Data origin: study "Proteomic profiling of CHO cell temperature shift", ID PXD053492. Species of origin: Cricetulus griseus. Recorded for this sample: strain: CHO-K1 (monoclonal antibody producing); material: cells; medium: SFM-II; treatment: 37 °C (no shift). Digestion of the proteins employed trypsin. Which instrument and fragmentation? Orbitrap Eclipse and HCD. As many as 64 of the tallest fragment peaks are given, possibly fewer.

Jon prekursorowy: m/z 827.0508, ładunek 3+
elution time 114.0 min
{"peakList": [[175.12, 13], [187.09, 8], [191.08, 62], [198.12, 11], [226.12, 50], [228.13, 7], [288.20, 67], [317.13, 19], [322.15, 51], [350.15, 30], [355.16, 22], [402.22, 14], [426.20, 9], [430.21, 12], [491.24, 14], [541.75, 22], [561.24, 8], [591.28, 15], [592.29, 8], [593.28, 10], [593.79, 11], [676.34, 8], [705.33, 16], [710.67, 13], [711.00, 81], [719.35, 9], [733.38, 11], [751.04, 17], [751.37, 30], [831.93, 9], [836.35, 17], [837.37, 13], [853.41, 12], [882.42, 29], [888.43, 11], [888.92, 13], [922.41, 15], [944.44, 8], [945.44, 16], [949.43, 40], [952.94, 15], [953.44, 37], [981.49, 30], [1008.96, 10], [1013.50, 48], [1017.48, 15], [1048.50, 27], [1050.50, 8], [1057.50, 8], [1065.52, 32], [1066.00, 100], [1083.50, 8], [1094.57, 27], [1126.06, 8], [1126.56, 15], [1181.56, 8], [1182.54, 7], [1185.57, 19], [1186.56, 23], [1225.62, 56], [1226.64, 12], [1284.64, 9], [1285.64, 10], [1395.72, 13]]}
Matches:
1. YWPQEAGEYAVHVLCNSEDIR [secure]
Molecular formula: C110H159N29O35S
Explained intensity: 34%
Explained peaks: 175.12 [y1], 288.20 [y2], 836.35 [y7], 949.43 [y8], 1048.50 [y9], 1185.57 [y10], 593.28 [y10 2+], 1284.64 [y11], 888.43 [y16 2+], 952.94 [y17 2+], 1065.52 [y19 2+], 710.67 [y19 3+], 350.15 [b2], 944.44 [y17-NH3 2+], 922.41 [b16-NH3 2+], 322.15 [a2], 355.16 [internal PQE], 426.20 [internal PQEA], 430.21 [internal VLCN], 593.79 [y10 2+ isotope], 1186.56 [y10 isotope], 1285.64 [y11 isotope]